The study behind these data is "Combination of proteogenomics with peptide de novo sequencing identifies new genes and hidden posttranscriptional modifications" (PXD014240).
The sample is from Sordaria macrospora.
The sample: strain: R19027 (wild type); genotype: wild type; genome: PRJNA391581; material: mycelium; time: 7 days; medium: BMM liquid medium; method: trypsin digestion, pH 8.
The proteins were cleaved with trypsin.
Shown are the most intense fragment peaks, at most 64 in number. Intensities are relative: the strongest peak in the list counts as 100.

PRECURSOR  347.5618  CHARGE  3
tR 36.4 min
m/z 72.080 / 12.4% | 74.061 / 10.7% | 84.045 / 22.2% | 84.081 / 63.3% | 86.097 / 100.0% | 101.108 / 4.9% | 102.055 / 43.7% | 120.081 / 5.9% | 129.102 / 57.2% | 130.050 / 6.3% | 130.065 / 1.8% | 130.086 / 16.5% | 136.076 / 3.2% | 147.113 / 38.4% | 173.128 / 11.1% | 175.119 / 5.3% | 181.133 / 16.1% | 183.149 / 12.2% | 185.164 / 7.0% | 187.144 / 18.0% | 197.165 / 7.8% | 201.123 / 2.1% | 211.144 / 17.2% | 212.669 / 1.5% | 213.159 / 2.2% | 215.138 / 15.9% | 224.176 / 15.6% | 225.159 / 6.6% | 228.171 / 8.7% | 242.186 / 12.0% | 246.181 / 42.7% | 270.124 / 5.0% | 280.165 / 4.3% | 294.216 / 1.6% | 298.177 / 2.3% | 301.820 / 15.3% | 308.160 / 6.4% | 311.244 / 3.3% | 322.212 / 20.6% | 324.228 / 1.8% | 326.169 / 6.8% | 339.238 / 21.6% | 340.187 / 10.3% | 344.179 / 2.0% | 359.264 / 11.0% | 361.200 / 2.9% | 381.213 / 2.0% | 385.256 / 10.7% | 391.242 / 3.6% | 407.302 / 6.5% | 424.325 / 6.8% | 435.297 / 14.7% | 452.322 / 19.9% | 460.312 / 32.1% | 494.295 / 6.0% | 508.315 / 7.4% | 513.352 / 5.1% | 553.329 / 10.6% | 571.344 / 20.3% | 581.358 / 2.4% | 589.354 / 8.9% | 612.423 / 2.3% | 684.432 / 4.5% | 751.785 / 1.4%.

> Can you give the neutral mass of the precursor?
By the relation M = (m/z − 1.00728) × 3, M is 1039.664 Da.

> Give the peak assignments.
| m/z | ion |
|---|---|
| 147.113 | y1 +K |
| 74.061 | y1^2 |
| 246.181 | y2 +V |
| 359.264 | y3 +I |
| 460.312 | y4 +T |
| 589.354 | y5 +E |
| 242.186 | b2 +KL |
| 339.238 | b3 +P |
| 452.322 | b4 +L |
| 129.102 | y1-H2O |
| 130.086 | y1-NH3 |
| 228.171 | y2-H2O |
| 571.344 | y5-H2O |
| 684.432 | y6-H2O |
| 391.242 | y7-H2O^2 |
| 224.176 | b2-H2O |
| 225.159 | b2-NH3 |
| 322.212 | b3-NH3 |
| 435.297 | b4-NH3 |
| 101.108 | a1 |
| 311.244 | a3 |
| 424.325 | a4 |
| 183.149 | int. LP-CO |
| 185.164 | int. IV-CO |
| 187.144 | int. TI-CO |
| 211.144 | int. LP |
| 213.159 | int. IV |
| 215.138 | int. TI |
| 324.228 | int. LPL |
| 326.169 | int. LET-H2O |
| 340.187 | int. PLE |
| 344.179 | int. LET |
| 72.080 | imm. V |
| 84.045 | imm. E-H2O |
| 84.081 | imm. K-NH3 |
| 86.097 | imm. L/I |
| 102.055 | imm. E |

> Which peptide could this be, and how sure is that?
{"KLPLETIVK": "99%"}

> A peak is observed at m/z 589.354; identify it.
m/z 589.354 is y5: the last 5 residues (ETIVK), charge 1+.

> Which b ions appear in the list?
b2, b3 and b4.